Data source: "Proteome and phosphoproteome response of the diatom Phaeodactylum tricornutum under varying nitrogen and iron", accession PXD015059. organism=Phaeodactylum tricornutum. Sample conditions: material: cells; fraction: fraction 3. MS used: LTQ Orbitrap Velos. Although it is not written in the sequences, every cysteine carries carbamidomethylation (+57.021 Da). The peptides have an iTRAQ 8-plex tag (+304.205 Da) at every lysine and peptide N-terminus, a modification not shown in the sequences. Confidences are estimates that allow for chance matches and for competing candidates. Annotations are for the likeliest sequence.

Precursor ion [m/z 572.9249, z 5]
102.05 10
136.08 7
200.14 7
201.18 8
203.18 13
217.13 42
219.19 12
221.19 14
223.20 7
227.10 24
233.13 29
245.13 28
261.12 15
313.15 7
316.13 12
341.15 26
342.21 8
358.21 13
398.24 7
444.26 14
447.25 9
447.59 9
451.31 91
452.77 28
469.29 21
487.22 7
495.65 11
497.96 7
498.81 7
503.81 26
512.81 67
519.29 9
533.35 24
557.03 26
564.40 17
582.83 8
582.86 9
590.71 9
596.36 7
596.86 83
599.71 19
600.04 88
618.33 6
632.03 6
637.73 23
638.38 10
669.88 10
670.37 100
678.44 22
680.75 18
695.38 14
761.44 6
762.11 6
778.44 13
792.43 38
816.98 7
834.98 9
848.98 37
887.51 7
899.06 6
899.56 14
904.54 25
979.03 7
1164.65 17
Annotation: b7^2 (670.37), y1 (451.31), b6^2 (596.86), b4^2 (512.81), int PF-28 (217.13), b9^2 (792.43), b10^2 (848.98), int PY-28 (233.13), y5^2 (452.77), int PF (245.13), b4-18^2 (503.81), int PEN (341.15), y5 (904.54), int PE (227.10), y3 (678.44), b3^2 (469.29), y7 (1164.65), y2 (564.40), int PY (261.12), y5-17^2 (444.26), int PFL (358.21), int PAM(ox) (316.13), E immonium (102.05), y7^2 (582.83), Y immonium (136.08), int PYPE (487.22), b12^2 (979.03), y5-17 (887.51), int PFLPY (618.33), y10^2 (761.44)
Potential peptides: {"AEKSPAM(ox)PFLPYPENLK": "high, 98%"}
Theoretical neutral mass: 2859.5973 Da; Error: -3.2 ppm; Intensity explained: 65%; Bond coverage: 10 of 16; Order not shown by the fragments: A1-K3, P5-A6, P8-F9, P11-Y12, P13-E14